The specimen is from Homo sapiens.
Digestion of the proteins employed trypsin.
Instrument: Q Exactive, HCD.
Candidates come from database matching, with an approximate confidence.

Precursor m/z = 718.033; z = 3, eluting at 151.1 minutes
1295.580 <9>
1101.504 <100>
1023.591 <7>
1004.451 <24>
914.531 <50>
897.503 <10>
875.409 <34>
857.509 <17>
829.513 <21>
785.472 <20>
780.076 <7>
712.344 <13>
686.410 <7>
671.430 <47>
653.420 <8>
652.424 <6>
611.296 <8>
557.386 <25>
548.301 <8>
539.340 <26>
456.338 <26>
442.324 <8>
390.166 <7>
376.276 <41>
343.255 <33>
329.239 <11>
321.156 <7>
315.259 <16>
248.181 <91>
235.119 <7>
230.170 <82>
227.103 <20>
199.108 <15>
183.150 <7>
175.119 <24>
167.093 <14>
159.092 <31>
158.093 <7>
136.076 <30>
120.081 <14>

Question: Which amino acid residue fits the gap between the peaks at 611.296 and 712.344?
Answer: For a gap of 101.048, the match is threonine (T), with residue mass 101.048.

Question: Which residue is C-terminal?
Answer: R, arginine.

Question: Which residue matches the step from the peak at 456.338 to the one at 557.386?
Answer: With a residue mass of 101.048, threonine (T) matches the gap of 101.048.

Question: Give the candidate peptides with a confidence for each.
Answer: [TMT6plex]-ILTNWGHPEYTC[Carbamidomethyl]IYR
Match confidence: 0.99

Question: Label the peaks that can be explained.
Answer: imm Y 136.076, y1-NH3 158.093, imm W 159.092, y1 175.119, PE-CO internal 199.108, PE internal 227.103, tag ion 230.170, HP internal 235.119, a1 315.259, y2-NH3 321.156, b1 343.255, PEY internal 390.166, b2 456.338, b3 557.386, y4 611.296, b4-H2O 653.420, b4 671.430, y5 712.344, a5 829.513, b5 857.509, y6 875.409, b6-NH3 897.503, b6 914.531, y7 1004.451, y8 1101.504, y10 1295.580

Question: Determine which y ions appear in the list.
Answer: y1, y4, y5, y6, y7, y8 and y10.

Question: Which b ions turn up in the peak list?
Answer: b1, b2, b3, b4, b5 and b6.

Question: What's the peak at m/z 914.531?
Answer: The peak at m/z 914.531 is assigned to b6, which represents the first 6 residues (ILTNWG), charge 1+.